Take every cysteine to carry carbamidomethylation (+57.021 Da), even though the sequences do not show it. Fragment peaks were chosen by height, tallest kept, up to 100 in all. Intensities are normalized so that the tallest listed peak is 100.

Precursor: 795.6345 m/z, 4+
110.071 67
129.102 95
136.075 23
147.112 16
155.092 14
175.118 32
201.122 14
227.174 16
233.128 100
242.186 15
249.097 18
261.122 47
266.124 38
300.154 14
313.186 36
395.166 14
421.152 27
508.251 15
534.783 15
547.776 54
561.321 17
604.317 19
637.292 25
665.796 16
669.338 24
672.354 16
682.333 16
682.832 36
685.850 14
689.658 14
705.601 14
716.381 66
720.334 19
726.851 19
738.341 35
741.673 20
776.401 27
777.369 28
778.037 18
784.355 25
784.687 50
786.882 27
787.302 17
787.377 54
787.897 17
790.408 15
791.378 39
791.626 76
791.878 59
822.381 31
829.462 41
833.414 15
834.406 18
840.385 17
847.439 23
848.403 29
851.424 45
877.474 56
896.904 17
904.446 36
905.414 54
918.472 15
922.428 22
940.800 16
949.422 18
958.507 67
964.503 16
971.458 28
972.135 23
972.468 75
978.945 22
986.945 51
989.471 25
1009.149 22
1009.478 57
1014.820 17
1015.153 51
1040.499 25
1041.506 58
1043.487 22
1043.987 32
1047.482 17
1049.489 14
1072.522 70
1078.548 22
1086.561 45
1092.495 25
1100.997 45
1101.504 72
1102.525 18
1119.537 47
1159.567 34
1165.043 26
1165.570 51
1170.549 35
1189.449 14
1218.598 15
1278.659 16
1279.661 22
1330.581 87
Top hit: HQELETLKDLYNQDDNHQELGSFHIR (0.99)
Intensity explained: 46%
Cleavages seen: 20 of 25
Protein match: Vacuolar protein sorting-associated protein 16 homolog (VPS16, Q9H269)
Protein's organism: Homo sapiens
Measured neutral mass: 3178.509 Da
Ions assigned:
ion	m/z
p-NH3 4+ iso1	791.626
y24 3+ iso1	972.468
y18 2+ iso1	1101.504
imm. H	110.071
y8	958.507
y6	716.381
p-NH3 4+ iso2	791.878
b9 2+	547.776
y15 2+	905.414
y25 3+ iso1	1015.153
y16 2+	986.945
y9	1086.561
b7	851.424
y18 2+	1100.997
y7	829.462
p-NH3 4+	791.378
b2	266.124
b6	738.341
y17 2+ iso1	1043.987
y1	175.118
y19 2+	1165.043
b5	637.292
y13 2+	784.355
y18-NH3 2+	1092.495
y11 2+	669.338
y24 3+	972.135
imm. Y	136.075
b16 2+	978.945
y17 2+	1043.487
b6-H2O	720.334
b10 2+	604.317
y12 2+	726.851
b2-NH3	249.097
y25 3+	1014.820
b17 2+	1047.482
y15-NH3 2+	896.904
y9-H2O 2+	534.783
b7-H2O	833.414
b4	508.251
b11 2+	685.850
int ELG	300.154
b3	395.166

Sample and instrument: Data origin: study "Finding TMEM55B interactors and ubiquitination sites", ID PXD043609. The sample was sourced from Homo sapiens. Protein cleavage by trypsin. Which instrument and fragmentation? Orbitrap Fusion Lumos and HCD.